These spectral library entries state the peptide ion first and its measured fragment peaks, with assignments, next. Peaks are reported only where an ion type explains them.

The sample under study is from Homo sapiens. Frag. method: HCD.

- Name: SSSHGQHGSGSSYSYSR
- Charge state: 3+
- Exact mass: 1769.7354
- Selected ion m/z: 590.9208
Mass	Relative intensity	ion
110.0720	647	imm H
136.0756	187	imm Y
147.0766	368	a2
157.0609	111	b2-H2O
175.0713	151	b2
175.1186	371	y1
244.0924	128	b3-H2O
323.1461	152	HGQ internal
361.1521	644	b7^2
389.6645	630	b8^2
424.1787	119	b9-H2O^2
425.2157	120	y3
433.1788	522	b9^2
452.6834	152	b10-H2O^2
461.6929	203	b10^2
496.2068	161	b11-H2O^2
503.8841	161	y14^3
505.2071	130	b11^2
512.2495	697	y4
516.7228	125	y10-H2O^2
539.7176	186	b12-H2O^2
561.9076	200	y16^3
584.9120	1000	parent-H2O^3
675.3047	509	y5
678.2973	144	y13-NH3^2
686.7969	424	y13^2
755.3189	191	y14^2
762.3334	641	y6
798.8420	544	y15^2
849.3756	400	y7
906.4025	635	y8
993.4196	563	y9
1050.4493	712	y10
Reliability: 99%

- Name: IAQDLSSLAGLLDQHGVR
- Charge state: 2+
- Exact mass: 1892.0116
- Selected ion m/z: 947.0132
Mass	Relative intensity	ion
157.1334	38	a2
175.1194	67	y1
200.1035	58	AQ internal
201.1240	68	LS internal
229.1178	63	DL internal
244.0926	152	QD internal
315.1300	248	AQD internal
331.2092	172	y3
342.1999	58	LLD internal
357.1789	52	QDL internal
400.2182	35	a4
428.2152	207	b4
468.2672	204	y4
579.3032	134	y5-NH3
596.3267	636	y5
610.3212	45	b6-H2O
628.3307	46	b6
697.3527	58	b7-H2O
711.3579	283	y6
733.4055	42	y14^2
824.4411	347	y7
846.4407	45	y16-NH3^2
937.5171	135	y8
994.5447	1000	y9
1065.5817	855	y10
1178.6615	190	y11
1265.6926	297	y12
1352.7255	381	y13
Reliability: 99%

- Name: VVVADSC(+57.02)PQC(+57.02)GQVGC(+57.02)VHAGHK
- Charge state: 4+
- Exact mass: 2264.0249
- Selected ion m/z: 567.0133
Mass	Relative intensity	ion
110.0714	1000	imm H
129.1021	489	y1-H2O
130.0862	250	y1-NH3
133.0430	460	imm C(cam)
147.1125	346	y1
171.1490	808	a2
199.1439	554	b2
266.1612	245	y2-H2O
284.1710	391	y2
286.1388	104	VAD internal
298.2119	123	b3
322.1595	73	y9^3
341.1898	96	y3
346.1179	139	QC(+57.02)G internal
386.1468	69	C(+57.02)PQ internal
394.2175	110	y4-H2O
395.2018	87	y4-NH3
412.2292	144	y4
433.2026	84	y8^2
482.7387	66	y9^2
512.2324	64	y14^3
512.5699	78	y14^3 13C
549.2939	119	y5
575.2805	96	y11^2
655.2900	124	y12^2
710.8107	94	y13-NH3^2
759.3384	90	y14-NH3^2
767.8524	288	y14^2
865.4051	256	y8
964.4738	128	y9
Reliability: 99%